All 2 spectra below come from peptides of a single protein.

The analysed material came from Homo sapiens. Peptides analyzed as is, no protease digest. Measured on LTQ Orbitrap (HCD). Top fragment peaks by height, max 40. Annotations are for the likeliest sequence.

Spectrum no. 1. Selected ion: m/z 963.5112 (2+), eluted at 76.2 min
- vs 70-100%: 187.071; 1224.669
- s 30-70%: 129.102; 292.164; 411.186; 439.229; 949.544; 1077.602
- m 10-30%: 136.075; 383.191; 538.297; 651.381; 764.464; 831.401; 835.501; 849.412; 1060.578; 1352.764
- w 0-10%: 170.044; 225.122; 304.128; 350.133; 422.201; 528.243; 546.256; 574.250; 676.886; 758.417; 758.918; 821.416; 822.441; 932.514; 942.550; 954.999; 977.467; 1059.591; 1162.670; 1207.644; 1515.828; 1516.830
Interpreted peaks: 439.229 = y3, 538.297 = y4, 651.381 = y5, 764.464 = y6, 835.501 = y7, 949.544 = y8, 1077.602 = y9, 1224.669 = y10, 1352.764 = y11, 676.886 = y11 2+, 1515.828 = y12, 758.417 = y12 2+, 225.122 = b2, 411.186 = b4, 574.250 = b5, 849.412 = b7, 977.467 = b8, 546.256 = b9 2+, 822.441 = b14 2+, 422.201 = y3-NH3, 932.514 = y8-NH3, 1059.591 = y9-H2O, 1060.578 = y9-NH3, 1207.644 = y10-NH3, 831.401 = b7-H2O, 383.191 = a4, 821.416 = a7, 954.999 = parent-NH3 2+, 187.071 = GE internal, 292.164 = YK internal, 350.133 = GEY internal, 136.075 = Imm-Y, 758.918 = y12 2+ isotope, 1516.830 = y12 isotope
Putative peptide: (pyro)-QLGEYKFQNALLVRYT
Reliability: high

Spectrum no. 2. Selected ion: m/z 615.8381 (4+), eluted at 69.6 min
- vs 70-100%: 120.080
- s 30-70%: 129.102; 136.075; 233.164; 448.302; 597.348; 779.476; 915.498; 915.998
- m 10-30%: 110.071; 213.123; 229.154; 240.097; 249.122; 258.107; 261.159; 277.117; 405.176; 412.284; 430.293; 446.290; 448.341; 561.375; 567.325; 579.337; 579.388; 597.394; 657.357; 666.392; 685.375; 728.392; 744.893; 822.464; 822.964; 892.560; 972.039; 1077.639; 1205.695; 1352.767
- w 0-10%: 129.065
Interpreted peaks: 567.325 = y4, 666.392 = y5, 779.476 = y6, 892.560 = y7, 1077.639 = y9, 1205.695 = y10, 1352.767 = y11, 822.464 = y13 2+, 915.498 = y15 2+, 972.039 = y16 2+, 261.159 = b2, 129.102 = y1-H2O, 233.164 = a2, 240.097 = EQ-H2O internal, 249.122 = FE-CO internal, 258.107 = EQ internal, 277.117 = FE internal, 405.176 = FEQ internal, 120.080 = Imm-F, 136.075 = Imm-Y, 822.964 = y13 2+ isotope, 915.998 = y15 2+ isotope
Putative peptide: LFEQLGEYKFQNALLVRYTK
Reliability: high

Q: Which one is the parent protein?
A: Albumin (ALB, P02768).

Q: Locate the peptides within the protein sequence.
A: LFEQLGEYKFQNALLVRYTK (418-437), QLGEYKFQNALLVRYT (421-436).

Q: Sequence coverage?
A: Coverage by residue: 20 of 609 (3%).